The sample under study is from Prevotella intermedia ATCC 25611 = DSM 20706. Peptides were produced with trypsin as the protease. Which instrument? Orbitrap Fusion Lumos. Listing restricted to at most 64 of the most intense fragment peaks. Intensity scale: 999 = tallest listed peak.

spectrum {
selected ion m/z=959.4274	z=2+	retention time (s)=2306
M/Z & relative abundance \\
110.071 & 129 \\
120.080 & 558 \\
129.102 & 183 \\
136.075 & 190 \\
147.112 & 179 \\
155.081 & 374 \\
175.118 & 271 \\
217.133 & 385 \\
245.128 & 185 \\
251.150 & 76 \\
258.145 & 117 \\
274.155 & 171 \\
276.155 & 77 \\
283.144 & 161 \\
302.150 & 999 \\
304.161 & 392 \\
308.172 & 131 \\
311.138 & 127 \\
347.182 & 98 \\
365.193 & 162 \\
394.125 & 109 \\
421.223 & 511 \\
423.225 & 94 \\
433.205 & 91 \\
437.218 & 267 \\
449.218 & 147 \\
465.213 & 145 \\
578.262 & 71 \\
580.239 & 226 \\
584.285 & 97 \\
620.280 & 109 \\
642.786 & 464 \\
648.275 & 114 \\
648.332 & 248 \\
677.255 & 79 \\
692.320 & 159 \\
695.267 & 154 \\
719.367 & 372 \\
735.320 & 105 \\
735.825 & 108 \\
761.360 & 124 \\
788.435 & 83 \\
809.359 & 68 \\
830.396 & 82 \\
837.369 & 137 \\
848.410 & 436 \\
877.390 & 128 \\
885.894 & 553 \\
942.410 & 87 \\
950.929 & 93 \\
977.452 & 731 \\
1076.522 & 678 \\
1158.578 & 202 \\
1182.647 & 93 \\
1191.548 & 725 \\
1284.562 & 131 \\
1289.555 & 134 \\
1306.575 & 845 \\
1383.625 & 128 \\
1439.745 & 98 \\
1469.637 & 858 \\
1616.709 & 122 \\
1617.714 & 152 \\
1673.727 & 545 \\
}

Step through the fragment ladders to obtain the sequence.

The neutral mass of the precursor (m/z 959.4274, 2+) is 1916.840 Da.

y series, C-terminal end first, starting from the mass of water plus a proton (19.018):
y1 175.118: +156.100 = R
y2 304.161: +129.043 = E
y3 433.205: +129.044 = E
y5 648.332: +215.127 = a mass that would fit K + S
y6 719.367: +71.035 = A
y7 848.410: +129.043 = E
y8 977.452: +129.042 = E
y9 1076.522: +99.070 = V
y10 1191.548: +115.026 = D
y11 1306.575: +115.027 = D
y12 1469.637: +163.062 = Y
y13 1616.709: +147.072 = F
y14 1673.727: +57.018 = G
Delta (MH+ - last y): 244.12 = a mass that would fit F + P, or L/I + M

b series (read from the N-terminus; start 1.007, a proton):
b2 245.128: +244.121 = a mass that would fit F + P, or L/I + M
b3 302.150: +57.022 = G
b4 449.218: +147.068 = F

What the steps support is {244.121}GFYDDVEEA{215.127}EER; they leave the rest open.

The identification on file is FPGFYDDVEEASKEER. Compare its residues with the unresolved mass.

The gap of 244.121 is FP, calculated 244.121.
The gap of 215.127 is SK, calculated 215.127.
The peptide's calculated mass is 1916.843 Da.

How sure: 99%
Peak annotations: 120.080 immonium F; 136.075 immonium Y; 155.081 int. PG; 175.118 y1; 217.133 a2; 245.128 b2; 258.145 int. KE; 274.155 a3; 283.144 int. FY-CO; 302.150 b3; 304.161 y2; 311.138 int. FY; 394.125 int. YDD; 421.223 a4; 433.205 y3; 449.218 b4; 465.213 int. PGFY; 580.239 int. PGFYD; 648.332 y5; 695.267 int. PGFYDD; 719.367 y6; 735.320 y12²⁺; 735.825 y12²⁺ isotope; 830.396 y7-H2O; 837.369 y14²⁺; 848.410 y7; 885.894 y15²⁺; 977.452 y8; 1076.522 y9; 1191.548 y10; 1289.555 y11-NH3; 1306.575 y11; 1469.637 y12; 1616.709 y13; 1617.714 y13 isotope; 1673.727 y14